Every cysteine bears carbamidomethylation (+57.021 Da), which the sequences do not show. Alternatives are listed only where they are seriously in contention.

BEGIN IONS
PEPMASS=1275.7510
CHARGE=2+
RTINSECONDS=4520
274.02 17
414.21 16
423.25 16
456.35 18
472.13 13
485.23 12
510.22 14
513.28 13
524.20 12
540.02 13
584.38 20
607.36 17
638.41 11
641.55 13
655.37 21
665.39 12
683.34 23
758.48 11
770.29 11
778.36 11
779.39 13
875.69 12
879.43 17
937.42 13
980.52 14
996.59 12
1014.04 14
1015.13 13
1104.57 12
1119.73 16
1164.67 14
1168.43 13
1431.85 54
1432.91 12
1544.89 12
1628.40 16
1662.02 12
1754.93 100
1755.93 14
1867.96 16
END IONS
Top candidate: GIEGVQVIPLIPGAGEIIIADNIIK[Label:13C(6)15N(2)]
Probability: 0.90
PTMs: a heavy SILAC label on K25
Mass error: -1.9 ppm
Intensity explained: 51%
Residues whose order the peaks leave open: G1-V5, P9-L10, P12-K25
Explained peaks: b5 = 456.35 | b6 = 584.38 | a7 = 655.37 | b7-H2O = 665.39 | b7 = 683.34 | b8-H2O = 778.36 | b8-NH3 = 779.39 | b9-H2O = 875.69 | b11 = 1119.73 | y14 = 1431.85 | y14 13C = 1432.91 | y15 = 1544.89 | y17 = 1754.93 | y17 13C = 1755.93 | y18 = 1867.96

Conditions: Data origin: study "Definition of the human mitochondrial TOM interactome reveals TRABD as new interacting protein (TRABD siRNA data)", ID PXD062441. Taxon: Homo sapiens. Sample details: strain: HEK293 Flp-In T-REx; material: whole cell lysate; medium: SILAC DMEM high glucose with 10% dialyzed FBS; time: 72 h after siRNA transfection; silac mix: TRABD siRNA versus non-targeting siRNA. Enzyme: trypsin. Instrument: Orbitrap Ascend (fragmentation by HCD). The fragment scans are low resolution (about ±0.5 m/z).